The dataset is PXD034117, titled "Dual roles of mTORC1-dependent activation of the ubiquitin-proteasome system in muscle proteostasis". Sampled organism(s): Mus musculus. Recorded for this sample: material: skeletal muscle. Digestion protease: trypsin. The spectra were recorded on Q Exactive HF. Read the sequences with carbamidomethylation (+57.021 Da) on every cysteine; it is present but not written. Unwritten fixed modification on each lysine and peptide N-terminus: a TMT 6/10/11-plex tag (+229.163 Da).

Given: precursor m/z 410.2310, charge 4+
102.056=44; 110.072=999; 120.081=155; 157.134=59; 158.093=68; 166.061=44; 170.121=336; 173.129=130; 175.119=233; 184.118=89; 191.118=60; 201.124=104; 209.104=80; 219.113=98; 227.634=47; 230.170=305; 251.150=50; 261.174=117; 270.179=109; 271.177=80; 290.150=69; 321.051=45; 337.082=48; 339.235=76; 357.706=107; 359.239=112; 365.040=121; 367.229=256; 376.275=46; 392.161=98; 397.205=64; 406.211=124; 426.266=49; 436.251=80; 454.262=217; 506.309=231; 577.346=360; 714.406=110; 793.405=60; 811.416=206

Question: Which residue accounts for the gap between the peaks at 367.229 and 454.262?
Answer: Observed difference: 87.033. Matching residue: serine (S). Residue mass: 87.032.

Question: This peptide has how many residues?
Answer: It has 12 residues.

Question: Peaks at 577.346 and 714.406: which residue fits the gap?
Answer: Gap 137.060: histidine (H), residue mass 137.059.

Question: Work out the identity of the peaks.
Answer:
175.12,y1
359.24,y3
506.31,y4
577.35,y5
714.41,y6
357.71,y6^2+
367.23,b1
184.12,b1^2+
454.26,b2
227.63,b2^2+
811.42,b5
406.21,b5^2+
158.09,y1-NH3
271.18,y2-NH3
436.25,b2-H2O
793.41,b5-H2O
397.21,b5-H2O^2+
339.24,a1
426.27,a2
173.13,int(SI-CO)
191.12,int(AF-CO)
201.12,int(SI)
209.10,int(HA)
219.11,int(AF)
251.15,int(IH)
290.15,int(AFA)
102.06,Imm-E
110.07,Imm-H
120.08,Imm-F
230.17,whole tag

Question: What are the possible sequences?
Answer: HSIEDIHAFAIR [very high, 99%]

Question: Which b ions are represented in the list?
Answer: b1, b2 and b5.

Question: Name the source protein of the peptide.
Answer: Protein FAM114A2 (Fam114a2, Q8VE88), residues 365 to 376.

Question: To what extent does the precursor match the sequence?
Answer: Calculated m/z 410.2295 implies an error of +3.7 ppm.

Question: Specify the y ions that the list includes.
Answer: y1, y3, y4, y5 and y6.